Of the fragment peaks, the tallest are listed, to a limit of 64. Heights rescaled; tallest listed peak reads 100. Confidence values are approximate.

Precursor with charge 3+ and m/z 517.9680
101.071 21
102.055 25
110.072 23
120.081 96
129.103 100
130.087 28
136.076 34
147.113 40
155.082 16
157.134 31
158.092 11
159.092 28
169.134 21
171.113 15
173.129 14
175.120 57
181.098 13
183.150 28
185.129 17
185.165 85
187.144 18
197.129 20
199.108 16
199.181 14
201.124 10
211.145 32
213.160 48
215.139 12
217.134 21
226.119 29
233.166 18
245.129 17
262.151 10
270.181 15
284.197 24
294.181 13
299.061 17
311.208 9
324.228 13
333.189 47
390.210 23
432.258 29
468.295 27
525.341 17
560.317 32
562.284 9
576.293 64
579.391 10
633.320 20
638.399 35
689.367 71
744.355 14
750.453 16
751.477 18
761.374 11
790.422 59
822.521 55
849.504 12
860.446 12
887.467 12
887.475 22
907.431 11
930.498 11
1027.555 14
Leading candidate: KSLPVPGALEQVASR 0.99
PTMs: none
Monoisotopic mass: 1550.8780 Da
Explained intensity: 21%
Bonds covered: 8 of 14
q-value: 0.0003
Measured neutral mass: 1550.882 Da
Fragment matches:
- 175.120: y1
- 262.151: y2
- 333.189: y3
- 432.258: y4
- 560.317: y5
- 930.498: y9
- 1027.555: y10
- 525.341: b5
- 750.453: b8
- 158.092: y1-NH3
- 199.108: b2-NH3
- 311.208: b3-H2O
- 226.119: int. PGA
- 294.181: int. PVP
- 101.071: imm Q
- 102.055: imm E

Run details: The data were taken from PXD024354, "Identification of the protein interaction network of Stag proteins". The biological material was derived from Homo sapiens. Experimental condition: strain: HCT116 RAD21-mAID-mClover OsTIR1; material: chromatin-bound protein immunoprecipitate. Protease for the digest: trypsin. MS used: Q Exactive. Fragment m/z values are singly charged equivalents where a charge could be assigned, and as recorded otherwise.